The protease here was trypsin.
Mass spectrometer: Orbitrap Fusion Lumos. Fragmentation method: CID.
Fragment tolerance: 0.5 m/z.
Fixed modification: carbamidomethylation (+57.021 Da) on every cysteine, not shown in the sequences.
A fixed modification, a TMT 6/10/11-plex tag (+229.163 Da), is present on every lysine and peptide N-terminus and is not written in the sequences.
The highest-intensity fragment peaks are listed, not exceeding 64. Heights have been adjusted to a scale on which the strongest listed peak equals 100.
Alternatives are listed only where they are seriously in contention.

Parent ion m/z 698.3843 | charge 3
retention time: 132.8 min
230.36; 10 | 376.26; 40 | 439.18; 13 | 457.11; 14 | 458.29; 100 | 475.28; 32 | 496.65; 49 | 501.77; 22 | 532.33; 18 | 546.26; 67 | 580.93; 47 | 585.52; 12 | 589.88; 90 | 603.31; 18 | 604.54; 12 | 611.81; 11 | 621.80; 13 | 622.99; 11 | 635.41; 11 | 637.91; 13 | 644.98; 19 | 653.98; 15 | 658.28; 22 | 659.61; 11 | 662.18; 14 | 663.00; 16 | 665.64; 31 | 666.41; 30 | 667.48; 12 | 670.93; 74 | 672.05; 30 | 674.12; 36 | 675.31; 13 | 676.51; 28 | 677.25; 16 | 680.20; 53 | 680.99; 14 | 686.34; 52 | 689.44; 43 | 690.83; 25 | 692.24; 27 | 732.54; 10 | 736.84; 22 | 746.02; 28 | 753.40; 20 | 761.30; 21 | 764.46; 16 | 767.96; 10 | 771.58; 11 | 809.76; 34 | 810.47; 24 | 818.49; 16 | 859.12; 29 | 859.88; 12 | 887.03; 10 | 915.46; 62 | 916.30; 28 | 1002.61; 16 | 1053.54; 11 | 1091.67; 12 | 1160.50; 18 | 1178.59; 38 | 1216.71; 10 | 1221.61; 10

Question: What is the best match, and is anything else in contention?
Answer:
#1 YFSHIDVSPGSAQVK: confident, 99%

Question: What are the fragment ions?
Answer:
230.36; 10 none | 376.26; 40 y1 | 439.18; 13 b5^2 | 457.11; 14 none | 458.29; 100 y7^2 | 475.28; 32 y2 | 496.65; 49 b6^2 | 501.77; 22 y8^2 | 532.33; 18 none | 546.26; 67 b7^2 | 580.93; 47 b8-18^2 | 585.52; 12 none | 589.88; 90 b8^2 | 603.31; 18 y3 | 604.54; 12 none | 611.81; 11 none | 621.80; 13 none | 622.99; 11 none | 635.41; 11 none | 637.91; 13 none | 644.98; 19 none | 653.98; 15 none | 658.28; 22 none | 659.61; 11 none | 662.18; 14 none | 663.00; 16 none | 665.64; 31 y11^2 | 666.41; 30 none | 667.48; 12 none | 670.93; 74 none | 672.05; 30 none | 674.12; 36 none | 675.31; 13 none | 676.51; 28 none | 677.25; 16 none | 680.20; 53 none | 680.99; 14 none | 686.34; 52 none | 689.44; 43 none | 690.83; 25 none | 692.24; 27 none | 732.54; 10 none | 736.84; 22 b12-18^2 | 746.02; 28 b12^2 | 753.40; 20 none | 761.30; 21 y5 | 764.46; 16 b4 | 767.96; 10 none | 771.58; 11 none | 809.76; 34 b13^2 | 810.47; 24 none | 818.49; 16 y6 | 859.12; 29 none | 859.88; 12 none | 887.03; 10 none | 915.46; 62 y7 | 916.30; 28 y7 isotope | 1002.61; 16 y8 | 1053.54; 11 none | 1091.67; 12 none | 1160.50; 18 b8-18 | 1178.59; 38 b8 | 1216.71; 10 y10 | 1221.61; 10 none